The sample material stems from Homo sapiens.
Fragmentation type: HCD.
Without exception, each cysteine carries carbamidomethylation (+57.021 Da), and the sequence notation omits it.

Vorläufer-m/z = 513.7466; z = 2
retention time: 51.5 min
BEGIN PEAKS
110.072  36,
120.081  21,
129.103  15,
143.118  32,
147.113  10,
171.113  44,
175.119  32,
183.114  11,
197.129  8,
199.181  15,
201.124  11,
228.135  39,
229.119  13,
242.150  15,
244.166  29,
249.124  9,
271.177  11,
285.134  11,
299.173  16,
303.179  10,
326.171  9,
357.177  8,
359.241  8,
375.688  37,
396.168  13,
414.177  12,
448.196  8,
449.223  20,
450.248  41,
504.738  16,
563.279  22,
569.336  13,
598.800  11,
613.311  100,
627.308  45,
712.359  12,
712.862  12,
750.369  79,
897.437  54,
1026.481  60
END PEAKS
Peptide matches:
* EFHYFQR, probability 99%
Modified residues: none | Calculated mass: 1025.4719 Da | Precursor mass error: +6.6 ppm | Intensity explained: 58% | Bond coverage: 6 of 6 | From protein: tRNA:m(4)X modification enzyme TRM13 homolog (TRMT13, Q9NUP7) | Protein positions: 360-366
Fragment matches: 110.07: imm H; 120.08: imm F; 175.12: y1; 249.12: a2; 285.13: internal FH; 303.18: y2; 375.69: y5++; 396.17: b3-H2O; 414.18: b3; 448.20: internal FHY; 449.22: y6++; 450.25: y3; 504.74: precursor-H2O++; 613.31: y4; 750.37: y5; 897.44: y6; 1026.48: precursor